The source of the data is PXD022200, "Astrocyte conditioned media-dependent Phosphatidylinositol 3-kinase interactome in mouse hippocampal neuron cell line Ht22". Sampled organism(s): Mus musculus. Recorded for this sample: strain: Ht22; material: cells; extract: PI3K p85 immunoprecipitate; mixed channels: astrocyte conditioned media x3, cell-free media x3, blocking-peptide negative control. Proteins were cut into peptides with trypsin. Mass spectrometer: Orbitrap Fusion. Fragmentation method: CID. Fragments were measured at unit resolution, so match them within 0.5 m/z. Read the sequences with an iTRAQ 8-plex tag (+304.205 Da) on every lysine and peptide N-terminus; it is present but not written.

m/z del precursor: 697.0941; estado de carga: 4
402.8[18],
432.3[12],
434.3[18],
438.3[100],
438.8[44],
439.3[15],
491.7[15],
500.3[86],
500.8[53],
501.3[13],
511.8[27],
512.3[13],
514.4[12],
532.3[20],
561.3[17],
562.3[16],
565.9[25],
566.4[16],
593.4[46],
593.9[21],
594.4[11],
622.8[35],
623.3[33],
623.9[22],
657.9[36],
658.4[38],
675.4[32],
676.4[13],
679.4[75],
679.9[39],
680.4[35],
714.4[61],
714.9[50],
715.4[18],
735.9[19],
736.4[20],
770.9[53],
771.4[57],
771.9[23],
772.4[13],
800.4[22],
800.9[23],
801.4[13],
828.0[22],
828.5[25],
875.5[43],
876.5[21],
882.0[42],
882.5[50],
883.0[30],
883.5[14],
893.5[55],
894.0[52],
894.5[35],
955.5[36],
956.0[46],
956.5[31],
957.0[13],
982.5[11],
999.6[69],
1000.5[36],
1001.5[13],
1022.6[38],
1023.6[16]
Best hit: EQQNAFYEILNMPNLNEEQR isolated at M+1 (confidence 0.60); alternatively EQQNAFYEILNMPN[+0.9840]LNEEQR (confidence 0.10); alternatively EQQNAFYEILNMPNLN[+0.9840]EEQR (confidence 0.10); alternatively EQQNAFYEILN[+0.9840]MPNLNEEQR (confidence 0.05)
Species: Staphylococcus aureus; Measured neutral mass: 2784.347 Da (M+1 peak)
Marked peaks, assuming the first:
y3+: 432.3
y4+: 561.3
y5+: 675.4
y8+: 999.6
y9++: 565.9
y10++: 622.8
y11++: 679.4
y12++: 735.9
y13++: 800.4
y14++: 882.0
y15++: 955.5
b1+: 434.3
b5+: 875.5
b6+: 1022.6
b10++: 770.9
b11++: 828.0
b12++: 893.5
y5+ iso1: 676.4
b5+ iso1: 876.5
y8+ iso1: 1000.5
b6+ iso1: 1023.6